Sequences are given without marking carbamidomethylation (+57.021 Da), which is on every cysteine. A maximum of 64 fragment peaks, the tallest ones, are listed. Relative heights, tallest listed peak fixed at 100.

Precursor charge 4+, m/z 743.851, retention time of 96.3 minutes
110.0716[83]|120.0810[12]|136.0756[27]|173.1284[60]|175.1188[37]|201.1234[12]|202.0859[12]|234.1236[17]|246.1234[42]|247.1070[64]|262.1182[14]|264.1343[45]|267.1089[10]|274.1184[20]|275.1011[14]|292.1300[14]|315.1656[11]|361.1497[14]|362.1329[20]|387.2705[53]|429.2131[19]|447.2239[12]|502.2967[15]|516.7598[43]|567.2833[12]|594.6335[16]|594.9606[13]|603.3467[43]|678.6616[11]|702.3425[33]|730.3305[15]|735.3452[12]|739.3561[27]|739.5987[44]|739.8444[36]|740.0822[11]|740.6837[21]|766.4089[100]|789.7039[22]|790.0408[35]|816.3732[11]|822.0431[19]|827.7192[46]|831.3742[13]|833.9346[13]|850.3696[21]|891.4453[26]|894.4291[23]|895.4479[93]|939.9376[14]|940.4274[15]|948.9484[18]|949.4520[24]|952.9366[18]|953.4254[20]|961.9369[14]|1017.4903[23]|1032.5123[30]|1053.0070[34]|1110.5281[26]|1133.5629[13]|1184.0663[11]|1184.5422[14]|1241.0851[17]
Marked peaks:
175.1188: y_1+ +R
387.2705: y_3+ +VL
502.2967: y_4+ +D
603.3467: y_5+ +T
766.4089: y_6+ +Y
895.4479: y_7+ +E
1032.5123: y_8+ +H
516.7598: y_8++
1133.5629: y_9+ +T
567.2833: y_9++
833.9346: y_13++
891.4453: y_14++ +D
594.6335: y_14+++
948.9484: y_15++ +D
1017.4903: y_16++ +H
678.6616: y_16+++
1053.0070: y_17++ +A
702.3425: y_17+++
1110.5281: y_18++ +D
740.6837: y_18+++
1184.0663: y_19++ +F
789.7039: y_19+++
1241.0851: y_20++ +N
827.7192: y_20+++
894.4291: y_22+++ +SI
292.1300: b_2+ +QY
274.1184: b_2-H2O+
275.1011: b_2-NH3+
361.1497: b_3-H2O+
362.1329: b_3-NH3+
735.3452: b_6-H2O+
850.3696: b_7-H2O+
961.9369: b_16-H2O++
264.1343: a_2+
739.3561: precursor-H2O++++
739.5987: precursor-NH3++++
173.1284: int SI-CO
201.1234: int SI
234.1236: int NF-CO
262.1182: int NF
267.1089: int HE
315.1656: int SIN
110.0716: H immonium
120.0810: F immonium
136.0756: Y immonium
739.8444: precursor-NH3++++ isotope
790.0408: y_19+++ isotope
949.4520: y_15++ isotope
First choice: QYSINFDAHDDRYTLTHEYTDVLR (0.99)
Matched intensity: 81%; Backbone bonds with an ion: 17 of 23; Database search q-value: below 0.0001; Protein: Alkanesulfonate monooxygenase (HCBAA847_2293, A0AAI8QI79); Protein positions: 124-147

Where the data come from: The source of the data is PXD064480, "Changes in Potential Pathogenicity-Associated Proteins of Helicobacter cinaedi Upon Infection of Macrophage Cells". Source organism: Helicobacter cinaedi CCUG 18818 = ATCC BAA-847. Sample conditions: strain: ATCC BAA-847. The proteins were cleaved with trypsin. Source instrument: Q Exactive HF.